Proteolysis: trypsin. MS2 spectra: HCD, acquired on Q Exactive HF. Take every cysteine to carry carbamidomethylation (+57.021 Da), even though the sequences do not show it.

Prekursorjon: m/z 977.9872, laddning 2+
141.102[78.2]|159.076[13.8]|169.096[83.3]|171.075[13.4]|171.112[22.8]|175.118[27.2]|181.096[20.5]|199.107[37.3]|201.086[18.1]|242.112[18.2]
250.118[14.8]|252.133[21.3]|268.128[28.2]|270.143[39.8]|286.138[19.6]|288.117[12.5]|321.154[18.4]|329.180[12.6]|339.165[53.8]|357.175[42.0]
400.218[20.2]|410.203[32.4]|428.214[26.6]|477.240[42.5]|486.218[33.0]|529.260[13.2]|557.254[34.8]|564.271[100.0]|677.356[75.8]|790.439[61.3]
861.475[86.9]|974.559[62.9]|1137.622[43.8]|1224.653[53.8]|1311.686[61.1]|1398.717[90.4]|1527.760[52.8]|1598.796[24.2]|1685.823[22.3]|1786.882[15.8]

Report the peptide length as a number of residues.
Peptide length = 20 residues.

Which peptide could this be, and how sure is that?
{"APTSAESSSYLALLSGGSTR": "99%"}

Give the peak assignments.
a2 141.10, internal SA 159.08, b2 169.10, internal PT-CO 171.11, y1 175.12, internal PT-H2O 181.10, internal PT 199.11, internal AE 201.09, b3-H2O 252.13, internal PTS-H2O 268.13, b3 270.14, internal PTS 286.14, internal SAE 288.12, a4 329.18, b4-H2O 339.17, b4 357.18, a5 400.22, b5-H2O 410.20, b5 428.21, y5 477.24, internal PTSAE 486.22, a6 529.26, b6 557.25, y6 564.27, y7 677.36, y8 790.44, y9 861.48, y10 974.56, y11 1137.62, y12 1224.65, y13 1311.69, y14 1398.72, y15 1527.76, y16 1598.80, y17 1685.82, y18 1786.88

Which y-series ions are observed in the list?
y1, y5, y6, y7, y8, y9, y10, y11, y12, y13, y14, y15, y16, y17 and y18.

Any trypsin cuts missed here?
No.

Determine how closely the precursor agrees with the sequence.
The deviation from the calculated m/z of 977.9895 is -2.3 ppm.